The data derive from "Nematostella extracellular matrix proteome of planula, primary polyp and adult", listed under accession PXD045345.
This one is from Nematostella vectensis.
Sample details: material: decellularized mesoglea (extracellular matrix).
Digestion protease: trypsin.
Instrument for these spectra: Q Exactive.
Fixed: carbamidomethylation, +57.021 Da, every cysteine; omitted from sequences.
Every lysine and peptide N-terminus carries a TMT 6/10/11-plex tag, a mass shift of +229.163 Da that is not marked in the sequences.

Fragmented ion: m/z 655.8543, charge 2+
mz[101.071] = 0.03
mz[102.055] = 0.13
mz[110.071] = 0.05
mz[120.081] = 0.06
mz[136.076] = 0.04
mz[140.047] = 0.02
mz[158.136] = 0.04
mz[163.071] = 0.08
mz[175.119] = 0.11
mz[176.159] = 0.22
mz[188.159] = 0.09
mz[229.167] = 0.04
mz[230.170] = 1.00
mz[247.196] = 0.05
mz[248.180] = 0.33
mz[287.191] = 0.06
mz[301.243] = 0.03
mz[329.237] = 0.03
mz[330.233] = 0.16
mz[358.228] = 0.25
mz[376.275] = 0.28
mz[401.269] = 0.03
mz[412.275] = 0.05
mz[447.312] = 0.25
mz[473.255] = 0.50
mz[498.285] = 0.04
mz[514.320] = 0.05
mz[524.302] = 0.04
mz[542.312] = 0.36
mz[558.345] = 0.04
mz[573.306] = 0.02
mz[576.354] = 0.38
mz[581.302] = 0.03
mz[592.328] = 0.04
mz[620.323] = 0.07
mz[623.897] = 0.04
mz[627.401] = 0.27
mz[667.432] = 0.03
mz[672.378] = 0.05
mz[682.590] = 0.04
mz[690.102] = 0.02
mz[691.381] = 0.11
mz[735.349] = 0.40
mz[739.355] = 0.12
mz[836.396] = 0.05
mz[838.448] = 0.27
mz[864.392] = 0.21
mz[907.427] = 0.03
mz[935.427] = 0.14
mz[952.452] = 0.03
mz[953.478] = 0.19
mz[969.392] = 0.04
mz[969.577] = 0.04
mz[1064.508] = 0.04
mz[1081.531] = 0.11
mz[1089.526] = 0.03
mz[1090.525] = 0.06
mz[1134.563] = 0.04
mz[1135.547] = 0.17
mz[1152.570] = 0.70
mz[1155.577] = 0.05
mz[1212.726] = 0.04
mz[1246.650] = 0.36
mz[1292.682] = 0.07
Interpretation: QN(deam)FDEAK
Confidence: 99%
Formula: C52[13C]8H93N11[15N]2O19
Monoisotopic mass: 1309.6920 Da
Precursor mass error: +1.6 ppm
Matched intensity: 53%
Bond coverage: 6 of 6
Source protein: Uncharacterized protein (NEMVEDRAFT_v1g207973, A7S7G4)
Position in protein: 126-132
Precursor neutral mass: 1309.694 Da
Fragment assignments: 101.071 -> Q immonium, 102.055 -> E immonium, 120.081 -> F immonium, 230.170 -> whole tag, 330.233 -> a1, 358.228 -> b1, 376.275 -> y1, 447.312 -> y2, 473.255 -> b2, 558.345 -> y3-H2O, 576.354 -> y3, 592.328 -> a3, 620.323 -> b3, 691.381 -> y4, 735.349 -> b4, 836.396 -> a5, 838.448 -> y5, 864.392 -> b5, 907.427 -> a6, 935.427 -> b6, 953.478 -> y6